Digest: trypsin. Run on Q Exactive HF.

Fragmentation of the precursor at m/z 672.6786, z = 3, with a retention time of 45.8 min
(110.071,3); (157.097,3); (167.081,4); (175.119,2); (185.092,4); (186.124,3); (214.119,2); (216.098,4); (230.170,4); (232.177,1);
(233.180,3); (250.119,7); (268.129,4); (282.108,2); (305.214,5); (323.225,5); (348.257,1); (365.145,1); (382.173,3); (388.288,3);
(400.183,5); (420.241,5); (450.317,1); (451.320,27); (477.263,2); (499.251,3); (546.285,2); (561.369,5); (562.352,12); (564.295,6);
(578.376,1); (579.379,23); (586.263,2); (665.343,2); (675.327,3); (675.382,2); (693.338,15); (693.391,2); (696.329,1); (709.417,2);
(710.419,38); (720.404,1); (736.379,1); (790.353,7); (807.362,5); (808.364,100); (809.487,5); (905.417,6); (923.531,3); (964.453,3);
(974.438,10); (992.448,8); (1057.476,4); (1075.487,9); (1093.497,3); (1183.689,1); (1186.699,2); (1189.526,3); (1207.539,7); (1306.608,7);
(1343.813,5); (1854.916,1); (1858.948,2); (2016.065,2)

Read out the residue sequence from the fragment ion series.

The 3+ precursor at m/z 672.6786 corresponds to a neutral mass of 2015.014 Da.

In the y series, reading runs from the C-terminus and begins at water plus a proton (19.018):
y1 451.320: +432.302 = K(+304.21)
y2 579.379: +128.059 = Q
y3 710.419: +131.040 = M
y4 809.487: +99.068 = V
y5 923.531: +114.044 = N
The gap from the last y ion to the whole peptide (MH+) is 1092.49, which corresponds to an unread stretch

b ions read from the N-terminal end; the starting point is a proton (1.007):
b1 420.241: +419.234 = D with the terminal +304.21
b2 477.263: +57.022 = G
b3 564.295: +87.032 = S
b4 693.338: +129.043 = E
b5 808.364: +115.026 = D
b6 905.417: +97.053 = P
b7 992.448: +87.031 = S
b8 1093.497: +101.049 = T
b9 1207.539: +114.042 = N
b10 1306.608: +99.069 = V
Delta (MH+ - H2O - last b): 691.40 = an unread stretch

Record: peptide (+304.21)-DGSEDPSTNVMQK(+304.21), matched; mass 2015.013 Da, calculated.

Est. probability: 99%
Interpreted peaks:
| m/z | ion |
|---|---|
| 157.097 | internal PS-CO |
| 167.081 | internal PS-H2O |
| 185.092 | internal PS |
| 186.124 | internal NV-CO |
| 214.119 | internal NV |
| 216.098 | internal TN |
| 305.214 | cleaved tag |
| 400.183 | internal PSTN |
| 420.241 | b1 |
| 451.320 | y1 |
| 477.263 | b2 |
| 499.251 | internal PSTNV |
| 546.285 | b3-H2O |
| 561.369 | y2-H2O |
| 562.352 | y2-NH3 |
| 564.295 | b3 |
| 579.379 | y2 |
| 665.343 | a4 |
| 675.327 | b4-H2O |
| 693.338 | b4 |
| 693.391 | y3-NH3 |
| 710.419 | y3 |
| 790.353 | b5-H2O |
| 808.364 | b5 |
| 809.487 | y4 |
| 905.417 | b6 |
| 923.531 | y5 |
| 964.453 | a7 |
| 974.438 | b7-H2O |
| 992.448 | b7 |
| 1075.487 | b8-H2O |
| 1093.497 | b8 |
| 1189.526 | b9-H2O |
| 1207.539 | b9 |
| 1306.608 | b10 |